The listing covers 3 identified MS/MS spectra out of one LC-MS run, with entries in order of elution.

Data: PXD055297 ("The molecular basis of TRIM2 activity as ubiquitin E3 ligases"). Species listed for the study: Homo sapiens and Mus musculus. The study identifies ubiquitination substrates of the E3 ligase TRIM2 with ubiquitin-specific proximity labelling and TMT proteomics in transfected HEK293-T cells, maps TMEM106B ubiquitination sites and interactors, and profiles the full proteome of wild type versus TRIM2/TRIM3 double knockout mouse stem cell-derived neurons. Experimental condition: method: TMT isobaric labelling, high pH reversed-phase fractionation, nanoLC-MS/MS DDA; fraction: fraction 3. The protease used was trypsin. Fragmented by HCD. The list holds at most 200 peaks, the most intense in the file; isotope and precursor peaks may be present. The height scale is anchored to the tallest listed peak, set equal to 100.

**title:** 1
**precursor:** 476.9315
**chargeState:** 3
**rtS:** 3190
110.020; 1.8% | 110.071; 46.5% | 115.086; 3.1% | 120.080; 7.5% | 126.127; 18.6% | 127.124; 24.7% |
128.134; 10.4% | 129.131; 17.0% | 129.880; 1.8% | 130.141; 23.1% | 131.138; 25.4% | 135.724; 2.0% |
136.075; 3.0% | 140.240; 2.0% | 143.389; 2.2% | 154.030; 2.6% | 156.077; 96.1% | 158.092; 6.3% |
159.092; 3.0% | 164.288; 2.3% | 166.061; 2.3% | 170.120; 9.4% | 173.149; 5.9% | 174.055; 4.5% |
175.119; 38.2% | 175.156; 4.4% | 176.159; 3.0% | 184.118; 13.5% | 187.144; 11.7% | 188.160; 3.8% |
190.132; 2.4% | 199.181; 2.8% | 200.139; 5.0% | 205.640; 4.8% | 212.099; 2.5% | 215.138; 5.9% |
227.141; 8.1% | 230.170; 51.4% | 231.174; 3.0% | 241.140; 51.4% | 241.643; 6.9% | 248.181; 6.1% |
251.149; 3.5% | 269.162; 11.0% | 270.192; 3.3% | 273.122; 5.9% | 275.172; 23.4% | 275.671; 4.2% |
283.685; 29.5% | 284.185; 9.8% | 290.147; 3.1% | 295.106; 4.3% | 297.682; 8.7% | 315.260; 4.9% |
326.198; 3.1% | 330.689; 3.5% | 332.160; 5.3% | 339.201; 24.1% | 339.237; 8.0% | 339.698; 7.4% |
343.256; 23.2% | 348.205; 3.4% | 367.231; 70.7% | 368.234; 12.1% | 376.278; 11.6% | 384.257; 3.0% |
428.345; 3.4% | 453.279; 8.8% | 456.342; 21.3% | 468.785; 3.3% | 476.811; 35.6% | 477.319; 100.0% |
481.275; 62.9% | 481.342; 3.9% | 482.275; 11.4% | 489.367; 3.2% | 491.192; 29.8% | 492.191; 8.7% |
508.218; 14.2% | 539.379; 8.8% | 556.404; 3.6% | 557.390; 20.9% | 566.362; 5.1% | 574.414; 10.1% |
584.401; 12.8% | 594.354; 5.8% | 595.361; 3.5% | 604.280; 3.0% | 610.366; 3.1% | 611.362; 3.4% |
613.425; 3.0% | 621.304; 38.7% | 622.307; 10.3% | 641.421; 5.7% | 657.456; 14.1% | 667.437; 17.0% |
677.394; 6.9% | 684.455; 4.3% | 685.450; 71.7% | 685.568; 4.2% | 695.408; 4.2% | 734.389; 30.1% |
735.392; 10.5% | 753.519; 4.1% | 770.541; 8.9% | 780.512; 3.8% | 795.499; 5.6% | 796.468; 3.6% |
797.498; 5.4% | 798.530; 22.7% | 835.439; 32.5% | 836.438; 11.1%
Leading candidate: [+229.1629]-HNITLLW[+31.9898]DR
Match confidence: 90%
Formula: C61[13C]4H102N17[15N]O18; Intensity explained: 52%; Bond coverage: 8 of 8
Identified fragments: immonium H 110.071, tag reporter 126.127, tag reporter 127.124, tag reporter 128.134, tag reporter 129.131, tag reporter 130.141, tag reporter 131.138, y1-17 158.092, immonium W 159.092, y1 175.119, b1^2 184.118, internal-IT-28 187.144, internal-IT 215.138, whole tag 230.170, whole tag+i 231.174, b2^2 241.140, b2^2+i 241.643, y2-17 273.122, y2 290.147, b3^2 297.682, internal-LW[+31.9898] 332.160, b4-18^2 339.201, a1 339.237, b4-17^2 339.698, b4^2 348.205, b1 367.231, b1+i 368.234, a2 453.279, b2 481.275, b2+i 482.275, y3-17 491.192, y3-17+i 492.191, y3 508.218, a3 566.362, b3 594.354, b3+i 595.361, y4-17 604.280, y4 621.304, y4+i 622.307, b4-18 677.394, b4 695.408, y5 734.389, y5+i 735.392, y6 835.439, y6+i 836.438

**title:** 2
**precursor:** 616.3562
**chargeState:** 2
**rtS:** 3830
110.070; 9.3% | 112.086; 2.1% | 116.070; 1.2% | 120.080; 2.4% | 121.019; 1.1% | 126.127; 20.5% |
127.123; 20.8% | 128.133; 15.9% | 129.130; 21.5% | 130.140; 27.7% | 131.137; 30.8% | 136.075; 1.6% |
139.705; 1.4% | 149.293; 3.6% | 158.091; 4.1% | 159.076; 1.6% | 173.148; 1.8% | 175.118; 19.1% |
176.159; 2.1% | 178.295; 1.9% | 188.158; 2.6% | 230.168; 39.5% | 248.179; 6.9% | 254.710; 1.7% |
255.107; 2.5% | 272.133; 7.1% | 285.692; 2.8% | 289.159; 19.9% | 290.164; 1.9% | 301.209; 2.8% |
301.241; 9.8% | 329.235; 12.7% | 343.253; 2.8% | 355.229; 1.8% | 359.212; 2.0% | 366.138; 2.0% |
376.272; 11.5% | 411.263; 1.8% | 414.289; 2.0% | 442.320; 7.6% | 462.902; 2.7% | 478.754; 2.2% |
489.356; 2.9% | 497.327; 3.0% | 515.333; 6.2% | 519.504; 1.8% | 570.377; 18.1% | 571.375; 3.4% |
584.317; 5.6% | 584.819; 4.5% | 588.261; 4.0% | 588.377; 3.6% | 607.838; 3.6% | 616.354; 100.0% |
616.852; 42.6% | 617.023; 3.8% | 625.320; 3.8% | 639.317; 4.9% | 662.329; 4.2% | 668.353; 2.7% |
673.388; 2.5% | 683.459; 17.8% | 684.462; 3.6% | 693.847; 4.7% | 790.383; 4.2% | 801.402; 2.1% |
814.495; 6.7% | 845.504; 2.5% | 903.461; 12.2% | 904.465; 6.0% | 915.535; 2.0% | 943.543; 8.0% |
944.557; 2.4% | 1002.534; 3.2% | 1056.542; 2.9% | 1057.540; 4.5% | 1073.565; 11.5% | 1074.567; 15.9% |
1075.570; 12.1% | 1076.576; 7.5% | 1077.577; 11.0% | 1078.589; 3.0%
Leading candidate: [+229.1629]-VLQLMENR
Match confidence: 99%
Formula: C50[13C]4H95N14[15N]O15S; Intensity explained: 70%; Bond coverage: 7 of 7
Identified fragments: immonium R-17 112.086, tag reporter 126.127, tag reporter 127.123, tag reporter 128.133, tag reporter 129.130, tag reporter 130.140, tag reporter 131.137, y1-17 158.091, y1 175.118, whole tag 230.168, y2-17 272.133, y2 289.159, y2+i 290.164, a1 301.241, b1 329.235, internal-LQL 355.229, b2 442.320, b3 570.377, b3+i 571.375, prec-17^2 607.838, prec^2 616.354, prec^2+i 616.852, y5 662.329, b4 683.459, b4+i 684.462, y6 790.383, b5 814.495, y7 903.461, y7+i 904.465, b6 943.543

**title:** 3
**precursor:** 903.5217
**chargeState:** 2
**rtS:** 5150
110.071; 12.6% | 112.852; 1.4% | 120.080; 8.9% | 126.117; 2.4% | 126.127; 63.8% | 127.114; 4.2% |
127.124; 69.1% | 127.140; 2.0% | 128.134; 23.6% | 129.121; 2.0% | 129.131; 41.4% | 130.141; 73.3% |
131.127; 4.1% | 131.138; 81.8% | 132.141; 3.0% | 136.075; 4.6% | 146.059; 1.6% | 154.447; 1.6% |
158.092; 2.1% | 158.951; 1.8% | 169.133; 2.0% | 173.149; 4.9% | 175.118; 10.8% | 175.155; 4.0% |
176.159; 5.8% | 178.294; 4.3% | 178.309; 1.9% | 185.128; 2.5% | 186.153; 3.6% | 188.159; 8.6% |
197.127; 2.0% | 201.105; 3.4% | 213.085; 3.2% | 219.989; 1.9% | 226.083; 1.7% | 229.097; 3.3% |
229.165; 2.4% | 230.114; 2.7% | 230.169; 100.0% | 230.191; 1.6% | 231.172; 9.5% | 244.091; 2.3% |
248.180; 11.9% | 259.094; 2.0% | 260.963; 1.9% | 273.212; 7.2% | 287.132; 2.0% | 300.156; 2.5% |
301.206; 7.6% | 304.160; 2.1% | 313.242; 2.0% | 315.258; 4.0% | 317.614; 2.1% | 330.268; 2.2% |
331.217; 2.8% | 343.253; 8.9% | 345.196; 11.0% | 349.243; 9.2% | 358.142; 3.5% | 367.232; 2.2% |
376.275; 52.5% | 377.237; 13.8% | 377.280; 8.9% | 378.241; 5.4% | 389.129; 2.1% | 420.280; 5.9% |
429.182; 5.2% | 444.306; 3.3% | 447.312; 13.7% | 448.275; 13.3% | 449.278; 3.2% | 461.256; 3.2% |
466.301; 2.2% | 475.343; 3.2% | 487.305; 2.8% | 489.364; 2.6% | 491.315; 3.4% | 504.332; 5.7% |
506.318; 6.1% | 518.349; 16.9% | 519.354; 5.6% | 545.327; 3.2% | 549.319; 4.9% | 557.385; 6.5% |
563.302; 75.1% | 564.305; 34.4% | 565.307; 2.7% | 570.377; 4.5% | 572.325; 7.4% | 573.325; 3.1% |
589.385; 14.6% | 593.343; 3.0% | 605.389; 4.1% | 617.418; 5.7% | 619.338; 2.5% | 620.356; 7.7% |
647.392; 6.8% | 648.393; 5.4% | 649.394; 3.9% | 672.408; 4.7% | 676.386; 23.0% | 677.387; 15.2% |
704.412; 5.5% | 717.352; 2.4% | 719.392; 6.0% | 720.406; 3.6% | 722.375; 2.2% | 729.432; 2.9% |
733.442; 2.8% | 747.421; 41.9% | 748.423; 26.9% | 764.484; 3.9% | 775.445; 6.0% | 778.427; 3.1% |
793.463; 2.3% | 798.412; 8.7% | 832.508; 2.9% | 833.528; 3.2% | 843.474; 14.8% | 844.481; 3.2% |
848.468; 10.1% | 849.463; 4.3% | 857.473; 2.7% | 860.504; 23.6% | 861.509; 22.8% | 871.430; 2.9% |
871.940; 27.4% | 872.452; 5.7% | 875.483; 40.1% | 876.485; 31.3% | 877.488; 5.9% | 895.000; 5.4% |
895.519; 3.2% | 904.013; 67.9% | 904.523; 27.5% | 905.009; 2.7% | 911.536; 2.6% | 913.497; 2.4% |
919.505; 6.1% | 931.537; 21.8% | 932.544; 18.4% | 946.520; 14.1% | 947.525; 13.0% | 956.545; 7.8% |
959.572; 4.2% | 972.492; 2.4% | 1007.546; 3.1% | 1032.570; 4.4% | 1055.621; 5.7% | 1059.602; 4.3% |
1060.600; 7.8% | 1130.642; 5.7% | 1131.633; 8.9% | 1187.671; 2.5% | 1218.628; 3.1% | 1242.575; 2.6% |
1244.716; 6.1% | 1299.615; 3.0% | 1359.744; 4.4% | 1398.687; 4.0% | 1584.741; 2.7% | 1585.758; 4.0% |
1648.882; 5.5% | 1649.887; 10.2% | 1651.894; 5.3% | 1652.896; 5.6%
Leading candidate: [+229.1629]-FADIALAPMEAAK[+229.1629]
Match confidence: 90%
Formula: C77[13C]8H138N16[15N]2O22S; Intensity explained: 64%; Bond coverage: 12 of 12; Termini: one end was not made by the enzyme
Identified fragments: immonium F 120.080, tag reporter 126.117, tag reporter 126.127, tag reporter 127.124, tag reporter 127.140, tag reporter 128.134, tag reporter 129.131, tag reporter 130.141, tag reporter 131.138, tag reporter+i 132.141, internal-IA 185.128, whole tag 230.169, whole tag+i 231.172, internal-ADI 300.156, a1 349.243, internal-PME 358.142, y1 376.275, b1 377.237, y1+i 377.280, b1+i 378.241, a2 420.280, internal-APME 429.182, y2 447.312, b2 448.275, b2+i 449.278, y3 518.349, y3+i 519.354, b3 563.302, b3+i 564.305, b3+2i 565.307, y4 647.392, a4 648.393, a4+i 649.394, b4 676.386, b4+i 677.387, b5 747.421, b5+i 748.423, y5 778.427, a6 832.508, y6-18 857.473, b6 860.504, b6+i 861.509, y6 875.483, y6+i 876.485, y6+2i 877.488, prec-17^2 895.000, b7 931.537, b7+i 932.544, y7 946.520, y7+i 947.525, y8 1059.602, y9 1130.642